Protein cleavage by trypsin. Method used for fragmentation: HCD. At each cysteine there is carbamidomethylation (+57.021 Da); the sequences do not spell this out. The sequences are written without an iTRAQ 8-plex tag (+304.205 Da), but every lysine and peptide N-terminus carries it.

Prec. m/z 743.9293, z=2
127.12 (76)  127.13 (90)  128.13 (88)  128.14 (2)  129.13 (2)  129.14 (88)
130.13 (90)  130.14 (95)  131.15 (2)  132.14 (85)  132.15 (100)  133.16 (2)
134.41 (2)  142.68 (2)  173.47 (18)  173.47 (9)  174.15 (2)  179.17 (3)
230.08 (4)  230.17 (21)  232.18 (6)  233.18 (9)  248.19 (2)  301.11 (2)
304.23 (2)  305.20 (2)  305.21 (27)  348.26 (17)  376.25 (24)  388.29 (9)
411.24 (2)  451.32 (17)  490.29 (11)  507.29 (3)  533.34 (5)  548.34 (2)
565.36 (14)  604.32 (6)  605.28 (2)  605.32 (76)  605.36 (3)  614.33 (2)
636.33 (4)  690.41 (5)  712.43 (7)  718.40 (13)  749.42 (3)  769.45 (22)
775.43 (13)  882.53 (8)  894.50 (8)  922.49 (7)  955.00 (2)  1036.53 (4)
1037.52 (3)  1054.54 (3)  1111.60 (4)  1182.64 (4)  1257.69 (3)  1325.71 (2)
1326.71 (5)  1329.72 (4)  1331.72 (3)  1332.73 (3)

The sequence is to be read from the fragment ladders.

The precursor at m/z 743.9293, charge 2+, has a neutral mass of 1485.844 Da.

y ions in order from the C-terminus, measured from water plus a proton (19.018):
y1 451.32: +432.30 = K(+304.21)
y2 565.36: +114.04 = N
y3 712.43: +147.07 = F
y4 769.45: +57.02 = G
y5 882.53: +113.08 = L/I
y7 1111.60: +229.07 = a mass that would fit D + N
The whole peptide (MH+) lies 375.25 above the last y ion, matching A with the terminal +304.21

In the b series, reading runs from the N-terminus and begins at a proton (1.007):
b1 376.25: +375.24 = A with the terminal +304.21
b2 490.29: +114.04 = N
b3 605.32: +115.03 = D
b4 718.40: +113.08 = L/I
b5 775.43: +57.03 = G
b6 922.49: +147.06 = F
b7 1036.53: +114.04 = N
Mass difference, last b ion to MH+ minus H2O: 432.31 = K(+304.21)

This spectrum was matched to ANDIGFNK, which has a computed mass of 1485.840 Da. Telling L from I takes more than these masses.

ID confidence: very strong
Ion assignments:
y1	451.32
y2	565.36
y3	712.43
y4	769.45
y5	882.53
y7	1111.60
b1	376.25
b2	490.29
b3	605.32
b4	718.40
b5	775.43
b6	922.49
b7	1036.53
y2-17	548.34
a1	348.26
a4	690.41
a6	894.50
whole tag	305.21
b7 M+1	1037.52